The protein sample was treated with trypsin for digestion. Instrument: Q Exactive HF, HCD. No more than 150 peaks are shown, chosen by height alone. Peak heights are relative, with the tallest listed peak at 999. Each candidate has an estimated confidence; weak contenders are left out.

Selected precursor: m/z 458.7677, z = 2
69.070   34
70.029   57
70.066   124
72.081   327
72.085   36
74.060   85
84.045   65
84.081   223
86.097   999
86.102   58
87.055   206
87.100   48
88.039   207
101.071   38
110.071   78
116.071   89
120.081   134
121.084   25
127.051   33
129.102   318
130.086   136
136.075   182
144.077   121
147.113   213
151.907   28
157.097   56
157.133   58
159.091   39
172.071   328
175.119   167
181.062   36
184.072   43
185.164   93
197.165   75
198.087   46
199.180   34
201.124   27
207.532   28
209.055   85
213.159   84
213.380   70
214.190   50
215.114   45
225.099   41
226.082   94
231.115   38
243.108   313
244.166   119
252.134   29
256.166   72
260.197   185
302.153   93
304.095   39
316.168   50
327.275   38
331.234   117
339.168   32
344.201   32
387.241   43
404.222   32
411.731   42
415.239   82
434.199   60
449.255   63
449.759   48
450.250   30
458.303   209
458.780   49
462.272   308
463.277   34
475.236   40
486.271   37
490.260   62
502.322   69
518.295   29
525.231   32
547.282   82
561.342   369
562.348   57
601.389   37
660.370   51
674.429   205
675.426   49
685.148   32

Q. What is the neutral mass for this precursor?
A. Applying (m/z − 1.00728) × 2 yields 915.521 Da.

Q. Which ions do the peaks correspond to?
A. 147.113 [y1 +K], 260.197 [y2 +L], 331.234 [y3 +A], 462.272 [y4 +M], 561.342 [y5 +V], 674.429 [y6 +I], 172.071 [b2 +NG], 243.108 [b3 +A], 129.102 [y1-18], 130.086 [y1-17], 225.099 [b3-18], 226.082 [b3-17], 339.168 [b4-17], 87.055 [a1], 144.077 [a2], 215.114 [a3], 450.250 [parent-17(2+)], 185.164 [internal IV-28], 213.159 [internal IV], 231.115 [internal VM], 302.153 [internal VMA], 316.168 [internal MAL], 344.201 [internal IVM], 415.239 [internal AIVM], 72.081 [immonium V], 84.081 [immonium K-17], 86.097 [immonium L/I], 87.100 [immonium L/I isotope], 463.277 [y4 isotope], 562.348 [y5 isotope]

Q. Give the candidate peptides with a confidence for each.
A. NGAIVMALK - 99%

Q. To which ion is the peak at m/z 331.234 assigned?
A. m/z 331.234: y3, the last 3 residues (ALK), charge 1+.